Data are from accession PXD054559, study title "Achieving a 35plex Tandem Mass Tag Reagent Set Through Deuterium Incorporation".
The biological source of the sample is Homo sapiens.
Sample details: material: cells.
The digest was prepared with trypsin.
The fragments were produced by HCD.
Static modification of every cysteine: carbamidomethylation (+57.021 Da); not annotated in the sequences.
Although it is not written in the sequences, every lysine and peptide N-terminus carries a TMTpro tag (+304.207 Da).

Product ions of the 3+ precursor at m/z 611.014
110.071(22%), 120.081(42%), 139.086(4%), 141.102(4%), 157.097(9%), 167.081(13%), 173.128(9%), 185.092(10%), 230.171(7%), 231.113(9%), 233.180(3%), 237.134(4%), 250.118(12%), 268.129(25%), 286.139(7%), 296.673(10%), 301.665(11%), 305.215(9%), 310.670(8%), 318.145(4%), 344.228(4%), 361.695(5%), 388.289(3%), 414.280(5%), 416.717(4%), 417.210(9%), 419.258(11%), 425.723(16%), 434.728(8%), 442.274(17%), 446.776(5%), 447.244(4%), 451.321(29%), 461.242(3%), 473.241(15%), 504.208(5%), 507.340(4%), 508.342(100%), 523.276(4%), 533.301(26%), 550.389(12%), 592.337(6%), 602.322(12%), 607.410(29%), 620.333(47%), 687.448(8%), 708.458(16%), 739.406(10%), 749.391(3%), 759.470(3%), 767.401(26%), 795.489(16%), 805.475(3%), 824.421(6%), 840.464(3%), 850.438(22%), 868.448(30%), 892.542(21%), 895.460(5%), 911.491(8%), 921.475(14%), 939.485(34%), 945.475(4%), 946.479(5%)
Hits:
1. NNSFTAPSTVGK: 99%
Share of listed intensity explained: 70%
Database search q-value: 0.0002
Species: Homo sapiens
Observed mass: 1830.020 Da
Labelled peaks: 451.321 -> y(1), 508.342 -> y(2), 607.410 -> y(3), 708.458 -> y(4), 795.489 -> y(5), 892.542 -> y(6), 446.776 -> y(6)^2, 419.258 -> b(1), 533.301 -> b(2), 620.333 -> b(3), 767.401 -> b(4), 868.448 -> b(5), 939.485 -> b(6), 602.322 -> b(3)-H2O, 749.391 -> b(4)-H2O, 850.438 -> b(5)-H2O, 921.475 -> b(6)-H2O, 592.337 -> a(3), 739.406 -> a(4), 911.491 -> a(6), 157.097 -> internal VG, 167.081 -> internal PS-H2O, 185.092 -> internal PS, 268.129 -> internal PST-H2O, 286.139 -> internal PST, 417.210 -> internal FTAP, 120.081 -> imm. F, 305.215 -> tag ion